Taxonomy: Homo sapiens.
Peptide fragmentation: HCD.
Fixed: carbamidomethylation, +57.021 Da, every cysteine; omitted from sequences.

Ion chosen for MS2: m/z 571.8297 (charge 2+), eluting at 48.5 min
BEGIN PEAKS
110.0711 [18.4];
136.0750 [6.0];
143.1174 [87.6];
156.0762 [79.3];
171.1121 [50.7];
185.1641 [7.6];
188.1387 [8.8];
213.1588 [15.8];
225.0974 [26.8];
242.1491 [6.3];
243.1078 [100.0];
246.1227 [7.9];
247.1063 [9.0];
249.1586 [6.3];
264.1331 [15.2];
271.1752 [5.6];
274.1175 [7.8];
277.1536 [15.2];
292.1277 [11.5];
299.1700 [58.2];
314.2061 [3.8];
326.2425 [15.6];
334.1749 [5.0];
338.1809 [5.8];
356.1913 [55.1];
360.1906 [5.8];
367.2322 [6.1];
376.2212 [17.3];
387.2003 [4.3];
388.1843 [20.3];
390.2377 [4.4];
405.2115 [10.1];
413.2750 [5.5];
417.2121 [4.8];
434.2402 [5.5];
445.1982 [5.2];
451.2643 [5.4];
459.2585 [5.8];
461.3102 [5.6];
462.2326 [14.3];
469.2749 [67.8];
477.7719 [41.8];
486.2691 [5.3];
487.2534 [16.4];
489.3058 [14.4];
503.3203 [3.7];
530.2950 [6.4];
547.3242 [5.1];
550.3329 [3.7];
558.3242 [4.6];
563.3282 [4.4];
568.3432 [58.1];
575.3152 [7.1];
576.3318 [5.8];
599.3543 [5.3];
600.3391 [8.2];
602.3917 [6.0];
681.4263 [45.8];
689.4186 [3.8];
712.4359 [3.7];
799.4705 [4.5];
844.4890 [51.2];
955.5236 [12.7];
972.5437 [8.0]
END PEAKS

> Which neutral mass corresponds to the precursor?
Computed: 1141.645 Da. Method: (m/z − 1.00728) × 2.

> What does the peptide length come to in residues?
Length: 10 residues.

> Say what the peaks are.
y1 +H at 156.0762; y2 +S at 243.1078; y3 +L at 356.1913; y4 +L at 469.2749; y5 +V at 568.3432; y6 +L at 681.4263; y7 +Y at 844.4890; y8 +Q at 972.5437; b2 +GL at 171.1121; b3 +Q at 299.1700; b4 +Y at 462.2326; b5 +L at 575.3152; y2-H2O at 225.0974; y3-H2O at 338.1809; y4-H2O at 451.2643; y5-H2O at 550.3329; y8-NH3 at 955.5236; y8-H2O^2 at 477.7719; a2 at 143.1174; a3 at 271.1752; a4 at 434.2402; a5 at 547.3242; LV-CO internal at 185.1641; LV internal at 213.1588; LQ internal at 242.1491; YL-CO internal at 249.1586; QY-CO internal at 264.1331; YL internal at 277.1536; QY internal at 292.1277; LLS internal at 314.2061; LVL internal at 326.2425; YLV internal at 376.2212; LQY internal at 405.2115; VLLS internal at 413.2750; YLVL internal at 489.3058; Imm-H at 110.0711; Imm-Y at 136.0750

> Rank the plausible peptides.
GLQYLVLLSH
Probability: 99%
Next best: none close

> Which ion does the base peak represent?
For m/z 243.1078, the assignment is y2: the last 2 residues (SH), charge 1+.

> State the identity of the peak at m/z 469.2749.
It is y4 at m/z 469.2749: the last 4 residues (LLSH), charge 1+.

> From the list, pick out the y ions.
y1, y2, y3, y4, y5, y6, y7 and y8.

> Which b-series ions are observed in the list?
b2, b3, b4 and b5.